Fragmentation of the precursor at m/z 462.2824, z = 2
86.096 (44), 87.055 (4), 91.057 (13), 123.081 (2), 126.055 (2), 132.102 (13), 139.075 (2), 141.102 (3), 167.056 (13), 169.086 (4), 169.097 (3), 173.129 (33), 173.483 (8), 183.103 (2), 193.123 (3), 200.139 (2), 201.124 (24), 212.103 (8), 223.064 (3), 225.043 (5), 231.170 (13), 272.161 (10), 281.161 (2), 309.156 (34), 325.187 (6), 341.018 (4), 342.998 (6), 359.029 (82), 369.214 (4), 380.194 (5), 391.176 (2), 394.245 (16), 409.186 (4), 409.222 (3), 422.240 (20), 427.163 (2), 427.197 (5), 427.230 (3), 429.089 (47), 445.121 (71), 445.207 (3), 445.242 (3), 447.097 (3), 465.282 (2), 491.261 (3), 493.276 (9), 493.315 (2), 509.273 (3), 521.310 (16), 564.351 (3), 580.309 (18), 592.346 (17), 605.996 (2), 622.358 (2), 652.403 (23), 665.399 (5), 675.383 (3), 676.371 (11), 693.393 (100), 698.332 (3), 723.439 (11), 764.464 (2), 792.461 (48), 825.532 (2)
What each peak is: 132.102 [y1 +L]; 231.170 [y2 +V]; 652.403 [y6]; 723.439 [y7 +A]; 201.124 [b2 +SL]; 272.161 [b3 +A]; 369.214 [b4 +P]; 580.309 [b6 +PN]; 693.393 [b7 +I]; 792.461 [b8 +V]; 675.383 [b7-H2O]; 676.371 [b7-NH3]; 173.129 [a2]; 665.399 [a7]; 764.464 [a8]; 141.102 [int. AP-CO]; 169.097 [int. AP]; 212.103 [int. PN]; 309.156 [int. PPN]; 325.187 [int. PNI]; 380.194 [int. APPN]; 422.240 [int. PPNI]; 521.310 [int. PPNIV]; 86.096 [immonium L/I]; 87.055 [immonium N]
Candidates:
#1 SLAPPNIVL	99%
Calculated mass: 922.5488 Da | Source protein: Centromere protein T (CENPT, Q96BT3) | Protein's organism: Homo sapiens | Observed mass: 922.550 Da

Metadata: Source organism: Homo sapiens. Recorded for this sample: run type: fraction series; strain: SK-N-MC expressing HLA-A*02:01; material: cells; health: Ewing sarcoma; treatment: untreated; extract: HLA class I peptides (bb7.2 immunoprecipitation); fraction: 6. The experiment did not involve protease digestion of the sample. The data come from Orbitrap Fusion.